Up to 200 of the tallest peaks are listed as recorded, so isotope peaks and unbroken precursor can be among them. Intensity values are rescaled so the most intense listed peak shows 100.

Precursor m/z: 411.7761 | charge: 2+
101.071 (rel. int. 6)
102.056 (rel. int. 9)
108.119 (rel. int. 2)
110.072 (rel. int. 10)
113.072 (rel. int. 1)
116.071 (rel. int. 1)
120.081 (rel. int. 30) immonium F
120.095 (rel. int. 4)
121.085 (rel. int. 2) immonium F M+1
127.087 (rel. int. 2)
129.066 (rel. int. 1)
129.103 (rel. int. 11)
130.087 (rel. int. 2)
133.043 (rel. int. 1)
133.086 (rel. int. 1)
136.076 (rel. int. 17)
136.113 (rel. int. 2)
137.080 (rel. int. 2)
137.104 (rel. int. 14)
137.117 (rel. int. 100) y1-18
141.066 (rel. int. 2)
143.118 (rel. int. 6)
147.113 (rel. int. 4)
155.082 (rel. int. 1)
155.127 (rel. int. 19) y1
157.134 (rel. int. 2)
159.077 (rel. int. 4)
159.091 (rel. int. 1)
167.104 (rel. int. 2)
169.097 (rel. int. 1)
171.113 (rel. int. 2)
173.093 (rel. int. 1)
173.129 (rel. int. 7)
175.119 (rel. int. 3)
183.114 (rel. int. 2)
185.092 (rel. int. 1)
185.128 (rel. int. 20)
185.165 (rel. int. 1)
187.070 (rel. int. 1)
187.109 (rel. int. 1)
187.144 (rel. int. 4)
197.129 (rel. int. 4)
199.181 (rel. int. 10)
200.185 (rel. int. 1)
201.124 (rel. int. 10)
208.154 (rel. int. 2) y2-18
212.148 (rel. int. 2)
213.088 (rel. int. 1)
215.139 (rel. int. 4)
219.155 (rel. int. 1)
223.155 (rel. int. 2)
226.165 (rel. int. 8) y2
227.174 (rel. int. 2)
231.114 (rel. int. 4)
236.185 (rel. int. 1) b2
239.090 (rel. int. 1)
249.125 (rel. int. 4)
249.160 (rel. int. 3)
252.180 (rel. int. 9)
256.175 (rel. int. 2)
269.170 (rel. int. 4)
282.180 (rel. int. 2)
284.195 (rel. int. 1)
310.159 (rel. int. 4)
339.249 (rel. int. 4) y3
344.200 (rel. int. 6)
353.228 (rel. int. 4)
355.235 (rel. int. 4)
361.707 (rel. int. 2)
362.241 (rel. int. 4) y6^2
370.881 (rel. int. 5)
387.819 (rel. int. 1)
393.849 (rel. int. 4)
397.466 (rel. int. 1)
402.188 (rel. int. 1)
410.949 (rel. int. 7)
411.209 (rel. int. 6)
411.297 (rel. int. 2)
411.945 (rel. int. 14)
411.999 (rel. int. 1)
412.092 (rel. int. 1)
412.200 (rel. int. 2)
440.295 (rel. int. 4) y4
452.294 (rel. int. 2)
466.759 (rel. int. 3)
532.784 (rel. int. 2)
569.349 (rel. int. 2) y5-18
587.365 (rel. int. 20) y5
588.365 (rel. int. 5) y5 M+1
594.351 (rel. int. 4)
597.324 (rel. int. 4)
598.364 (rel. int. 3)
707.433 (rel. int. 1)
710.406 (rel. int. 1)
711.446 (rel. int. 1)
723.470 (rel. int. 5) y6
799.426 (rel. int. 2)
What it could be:
#1 VK[Label:13C(6)15N(2)]FTLAK[Label:13C(6)15N(2)], 0.99
Calculated mass: 821.5346 Da | Error: +3.7 ppm | Backbone bonds with an ion: 6 of 6 | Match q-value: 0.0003 | Precursor neutral mass: 821.538 Da

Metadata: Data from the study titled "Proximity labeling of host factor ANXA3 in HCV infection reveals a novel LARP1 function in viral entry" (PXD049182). The sample: organism: Homo sapiens; hepatitis C virus; strain: Huh7.5; material: cell lysate streptavidin pull-down; extract: biotinylated proteins, streptavidin enrichment, in-gel trypsin digest. Digest: trypsin. Instrument: Q Exactive; fragmentation: HCD.